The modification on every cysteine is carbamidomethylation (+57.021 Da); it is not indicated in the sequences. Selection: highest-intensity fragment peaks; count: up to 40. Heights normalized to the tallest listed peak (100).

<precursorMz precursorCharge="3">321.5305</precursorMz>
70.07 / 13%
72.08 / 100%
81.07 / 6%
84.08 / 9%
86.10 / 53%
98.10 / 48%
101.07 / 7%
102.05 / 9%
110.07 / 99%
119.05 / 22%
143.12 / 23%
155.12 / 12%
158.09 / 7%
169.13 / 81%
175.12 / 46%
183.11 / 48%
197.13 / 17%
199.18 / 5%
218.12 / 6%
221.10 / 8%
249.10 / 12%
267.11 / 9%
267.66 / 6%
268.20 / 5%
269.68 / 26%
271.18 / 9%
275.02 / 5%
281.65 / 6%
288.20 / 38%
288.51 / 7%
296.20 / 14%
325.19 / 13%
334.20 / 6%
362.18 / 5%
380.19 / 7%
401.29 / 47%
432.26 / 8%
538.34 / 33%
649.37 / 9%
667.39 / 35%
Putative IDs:
1. (+26.02)-VGIEHLLR | probable
Precursor mass error: -1.3 ppm
Share of listed intensity explained: 76%
Bonds covered: 6 of 7
Order not shown by the fragments: V1-G2
Ions assigned: y(1) 175.12 | y(2) 288.20 | y(3) 401.29 | y(4) 538.34 | y(4)(2+) 269.68 | y(5) 667.39 | y(5)(2+) 334.20 | b(2) 183.11 | b(3) 296.20 | b(5)(2+) 281.65 | y(1)-17 158.09 | y(2)-17 271.18 | y(5)-18 649.37 | y(5)-18(2+) 325.19 | a(1) 98.10 | a(2) 155.12 | a(3) 268.20 | EH-18 internal 249.10 | EH internal 267.11 | IEH-18 internal 362.18 | IEH internal 380.19 | V immonium 72.08 | L/I immonium 86.10 | E immonium 102.05 | H immonium 110.07

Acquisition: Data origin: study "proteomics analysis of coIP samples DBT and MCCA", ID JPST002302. Origin (species): Mus musculus. Sample conditions: treatment: anti-MCCA antibody pull-down. Peptides were produced with trypsin as the protease. Setup: Q Exactive, HCD.